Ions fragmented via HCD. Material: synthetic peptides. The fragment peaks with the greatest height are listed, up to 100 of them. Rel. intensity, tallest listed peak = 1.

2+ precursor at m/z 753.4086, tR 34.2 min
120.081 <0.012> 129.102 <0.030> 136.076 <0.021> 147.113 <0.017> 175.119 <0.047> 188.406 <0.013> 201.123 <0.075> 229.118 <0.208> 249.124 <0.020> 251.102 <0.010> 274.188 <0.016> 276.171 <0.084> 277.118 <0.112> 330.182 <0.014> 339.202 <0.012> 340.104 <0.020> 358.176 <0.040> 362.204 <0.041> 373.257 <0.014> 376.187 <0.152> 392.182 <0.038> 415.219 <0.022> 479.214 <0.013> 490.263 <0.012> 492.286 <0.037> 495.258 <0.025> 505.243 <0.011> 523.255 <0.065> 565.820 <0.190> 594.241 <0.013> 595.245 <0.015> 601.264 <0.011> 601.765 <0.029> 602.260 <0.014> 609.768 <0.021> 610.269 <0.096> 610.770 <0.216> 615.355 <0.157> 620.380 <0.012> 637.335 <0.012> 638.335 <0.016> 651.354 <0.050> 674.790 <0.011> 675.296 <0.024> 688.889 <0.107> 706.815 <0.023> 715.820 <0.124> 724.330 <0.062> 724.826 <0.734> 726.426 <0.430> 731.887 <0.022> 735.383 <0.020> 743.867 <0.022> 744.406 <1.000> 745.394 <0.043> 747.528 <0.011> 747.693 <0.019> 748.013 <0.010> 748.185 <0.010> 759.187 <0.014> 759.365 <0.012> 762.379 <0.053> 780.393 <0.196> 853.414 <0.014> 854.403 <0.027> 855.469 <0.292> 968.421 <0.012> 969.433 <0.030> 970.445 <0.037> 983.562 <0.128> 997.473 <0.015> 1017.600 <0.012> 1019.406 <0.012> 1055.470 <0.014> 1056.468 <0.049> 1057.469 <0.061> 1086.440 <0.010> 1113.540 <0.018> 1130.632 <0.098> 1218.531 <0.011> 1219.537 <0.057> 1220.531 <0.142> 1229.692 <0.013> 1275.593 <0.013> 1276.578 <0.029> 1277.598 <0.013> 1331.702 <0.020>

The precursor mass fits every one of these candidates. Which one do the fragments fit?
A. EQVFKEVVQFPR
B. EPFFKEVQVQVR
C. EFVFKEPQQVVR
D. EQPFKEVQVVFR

Candidate C.

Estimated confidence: 0.99
Ions assigned: F immonium = 120.08, y1 = 175.12, a2 = 249.12, y2 = 274.19, int(FK) = 276.17, b2 = 277.12, b3-H2O = 358.18, y3 = 373.26, b3 = 376.19, y8(2+) = 492.29, a4 = 495.26, b4-H2O = 505.24, b4 = 523.26, y9(2+) = 565.82, y10(2+) = 615.36, b5 = 651.35, y11(2+) = 688.89, y6 = 726.43, p-H2O(2+) = 744.41, b6-H2O = 762.38, b6 = 780.39, y7 = 855.47, y8 = 983.56, y9 = 1130.63, y10 = 1229.69, b11 = 1331.70